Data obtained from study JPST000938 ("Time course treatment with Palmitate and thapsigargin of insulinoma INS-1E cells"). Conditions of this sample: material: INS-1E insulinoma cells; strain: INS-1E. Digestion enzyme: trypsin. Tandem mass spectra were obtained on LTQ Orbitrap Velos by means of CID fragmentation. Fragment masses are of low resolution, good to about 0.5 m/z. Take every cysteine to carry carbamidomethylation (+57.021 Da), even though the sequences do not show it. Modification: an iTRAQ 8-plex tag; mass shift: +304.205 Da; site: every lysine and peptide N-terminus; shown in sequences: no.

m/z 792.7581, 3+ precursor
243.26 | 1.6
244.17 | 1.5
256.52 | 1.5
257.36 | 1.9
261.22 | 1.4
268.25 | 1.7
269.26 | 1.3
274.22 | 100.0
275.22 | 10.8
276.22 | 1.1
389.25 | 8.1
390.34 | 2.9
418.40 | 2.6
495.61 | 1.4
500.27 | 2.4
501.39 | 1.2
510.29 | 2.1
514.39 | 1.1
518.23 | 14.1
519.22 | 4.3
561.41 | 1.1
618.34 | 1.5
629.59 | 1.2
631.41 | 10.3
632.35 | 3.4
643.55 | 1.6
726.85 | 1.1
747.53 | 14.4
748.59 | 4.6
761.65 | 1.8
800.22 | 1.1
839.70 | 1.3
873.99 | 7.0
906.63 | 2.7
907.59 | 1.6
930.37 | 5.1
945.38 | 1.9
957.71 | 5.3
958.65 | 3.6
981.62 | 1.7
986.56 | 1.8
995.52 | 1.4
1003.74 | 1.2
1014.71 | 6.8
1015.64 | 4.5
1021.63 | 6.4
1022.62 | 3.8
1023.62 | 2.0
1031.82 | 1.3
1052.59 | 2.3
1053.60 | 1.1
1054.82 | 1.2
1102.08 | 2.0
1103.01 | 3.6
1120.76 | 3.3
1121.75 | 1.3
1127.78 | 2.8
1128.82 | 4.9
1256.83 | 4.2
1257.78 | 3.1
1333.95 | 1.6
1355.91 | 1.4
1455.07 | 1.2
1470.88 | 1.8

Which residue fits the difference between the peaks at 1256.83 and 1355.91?
The interval measures 99.08 and matches valine (V), residue mass 99.07.

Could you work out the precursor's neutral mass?
Multiplying (m/z − 1.00728) by 3 gives a neutral mass of 2375.252 Da.

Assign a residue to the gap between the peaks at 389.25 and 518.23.
The gap equals 128.98 and corresponds to glutamate (E), which has a residue mass of 129.04.

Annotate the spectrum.
m/z 274.22: y2
m/z 389.25: y3
m/z 418.40: b1
m/z 500.27: y4-H2O
m/z 518.23: y4
m/z 519.22: y4 iso1
m/z 631.41: y5
m/z 632.35: y5 iso1
m/z 747.53: b4
m/z 748.59: b4 iso1
m/z 906.63: y7
m/z 907.59: y7 iso1
m/z 930.37: b14^2+
m/z 957.71: b6
m/z 958.65: b6 iso1
m/z 1014.71: b7
m/z 1015.64: b7 iso1
m/z 1021.63: y8
m/z 1022.62: y8 iso1
m/z 1120.76: y9
m/z 1121.75: y9 iso1
m/z 1127.78: b8
m/z 1256.83: b9
m/z 1257.78: b9 iso1
m/z 1355.91: b10
m/z 1470.88: b11

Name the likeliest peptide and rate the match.
- LAEEPLGLEVDQFLEDVR - 99%

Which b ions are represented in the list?
b1, b4, b6, b7, b8, b9, b10, b11 and b14.

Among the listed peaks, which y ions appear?
y2, y3, y4, y5, y7, y8 and y9.

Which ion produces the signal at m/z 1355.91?
m/z 1355.91: b10, the first 10 residues (LAEEPLGLEV), charge 1+.